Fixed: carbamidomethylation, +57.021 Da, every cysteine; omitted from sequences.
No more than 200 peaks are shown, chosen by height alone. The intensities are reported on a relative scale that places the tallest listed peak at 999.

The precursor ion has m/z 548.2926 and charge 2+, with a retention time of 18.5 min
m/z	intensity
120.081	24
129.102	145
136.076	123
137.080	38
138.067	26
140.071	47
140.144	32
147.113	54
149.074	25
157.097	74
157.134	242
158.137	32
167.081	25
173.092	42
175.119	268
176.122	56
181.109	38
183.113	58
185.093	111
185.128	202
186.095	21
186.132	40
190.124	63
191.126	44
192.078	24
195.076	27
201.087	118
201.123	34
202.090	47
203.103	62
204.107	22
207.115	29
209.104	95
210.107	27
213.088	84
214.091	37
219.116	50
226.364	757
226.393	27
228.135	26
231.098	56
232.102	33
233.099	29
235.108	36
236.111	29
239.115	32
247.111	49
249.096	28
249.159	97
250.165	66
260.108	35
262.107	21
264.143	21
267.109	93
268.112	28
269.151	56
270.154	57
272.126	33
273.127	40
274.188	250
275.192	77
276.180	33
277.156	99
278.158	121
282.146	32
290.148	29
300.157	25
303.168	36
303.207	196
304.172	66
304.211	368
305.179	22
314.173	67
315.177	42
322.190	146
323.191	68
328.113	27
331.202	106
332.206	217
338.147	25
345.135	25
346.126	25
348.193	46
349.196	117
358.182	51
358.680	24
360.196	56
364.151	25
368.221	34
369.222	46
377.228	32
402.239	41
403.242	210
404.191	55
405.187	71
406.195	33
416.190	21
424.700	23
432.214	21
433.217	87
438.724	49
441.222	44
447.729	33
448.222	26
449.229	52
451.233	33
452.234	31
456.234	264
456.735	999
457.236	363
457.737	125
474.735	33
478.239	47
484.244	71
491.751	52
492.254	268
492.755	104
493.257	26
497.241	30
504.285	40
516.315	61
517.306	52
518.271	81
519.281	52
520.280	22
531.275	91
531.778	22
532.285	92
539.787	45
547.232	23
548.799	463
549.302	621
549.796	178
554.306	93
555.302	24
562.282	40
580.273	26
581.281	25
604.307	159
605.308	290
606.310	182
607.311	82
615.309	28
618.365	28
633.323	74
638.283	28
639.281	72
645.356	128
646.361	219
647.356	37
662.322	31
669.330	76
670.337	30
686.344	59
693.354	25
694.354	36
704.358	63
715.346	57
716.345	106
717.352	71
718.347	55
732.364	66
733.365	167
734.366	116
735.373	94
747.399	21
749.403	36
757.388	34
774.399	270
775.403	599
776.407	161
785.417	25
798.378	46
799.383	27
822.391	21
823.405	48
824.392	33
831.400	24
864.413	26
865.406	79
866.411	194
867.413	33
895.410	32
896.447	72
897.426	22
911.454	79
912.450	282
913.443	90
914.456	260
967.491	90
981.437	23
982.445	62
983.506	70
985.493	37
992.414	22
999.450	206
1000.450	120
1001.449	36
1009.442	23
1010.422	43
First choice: LAHEELEVR
How sure: very high
Precursor mass error: -1.3 ppm | Bonds covered: 8 of 8 | Protein: Unconventional myosin-Vb (MYO5B, Q9ULV0) | Protein positions: 1249-1257 | Measured neutral mass: 1094.571 Da
Annotation:
175.119 → y1
274.188 → y2
516.315 → y4
645.356 → y5
774.399 → y6
911.454 → y7
456.234 → y7 2+
491.751 → y8 2+
185.128 → b2
322.190 → b3
451.233 → b4
580.273 → b5
693.354 → b6
433.217 → b4-H2O
157.134 → a2
539.787 → parent-NH3 2+
158.137 → a2 iso1
176.122 → y1 iso1
186.132 → b2 iso1
275.192 → y2 iso1
323.191 → b3 iso1

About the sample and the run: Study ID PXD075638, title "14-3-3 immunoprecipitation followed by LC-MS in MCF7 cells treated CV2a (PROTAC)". Biological source: Homo sapiens. The sample: strain: MCF7; material: cells; extract: pan-14-3-3 immunoprecipitation. enzyme=trypsin. Fragmentation: HCD; instrument: Orbitrap Exploris 480.